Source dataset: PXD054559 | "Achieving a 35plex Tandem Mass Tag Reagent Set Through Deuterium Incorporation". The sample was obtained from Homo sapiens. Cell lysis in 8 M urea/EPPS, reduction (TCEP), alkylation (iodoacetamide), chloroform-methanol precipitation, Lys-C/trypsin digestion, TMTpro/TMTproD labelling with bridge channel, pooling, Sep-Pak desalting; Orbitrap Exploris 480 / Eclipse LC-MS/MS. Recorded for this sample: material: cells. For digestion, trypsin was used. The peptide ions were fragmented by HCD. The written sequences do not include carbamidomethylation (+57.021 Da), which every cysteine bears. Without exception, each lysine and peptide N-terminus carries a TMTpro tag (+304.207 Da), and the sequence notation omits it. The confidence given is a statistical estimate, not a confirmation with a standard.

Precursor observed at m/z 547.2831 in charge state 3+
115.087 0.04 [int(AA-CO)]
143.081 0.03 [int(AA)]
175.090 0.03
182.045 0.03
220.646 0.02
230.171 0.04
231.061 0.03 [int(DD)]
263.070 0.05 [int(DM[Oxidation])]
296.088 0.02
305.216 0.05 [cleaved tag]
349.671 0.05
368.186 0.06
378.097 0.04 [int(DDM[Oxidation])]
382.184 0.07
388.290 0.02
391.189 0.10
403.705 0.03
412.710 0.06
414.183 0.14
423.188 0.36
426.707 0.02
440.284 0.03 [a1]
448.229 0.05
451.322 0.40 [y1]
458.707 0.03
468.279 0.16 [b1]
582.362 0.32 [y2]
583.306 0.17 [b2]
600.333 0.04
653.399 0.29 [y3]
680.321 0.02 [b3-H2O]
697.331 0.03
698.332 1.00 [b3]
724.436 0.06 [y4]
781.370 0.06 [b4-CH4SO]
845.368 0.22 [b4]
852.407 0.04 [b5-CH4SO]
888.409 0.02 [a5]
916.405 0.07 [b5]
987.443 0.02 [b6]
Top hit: YDDM[Oxidation]AAAMK
Reliability: very strong, 99%
Lower-ranked matches: none
Modifications: oxidation on M4 | Matched intensity: 72% | Bond coverage: 8 of 8 | Measured neutral mass: 1638.827 Da | Residues whose order the peaks leave open: none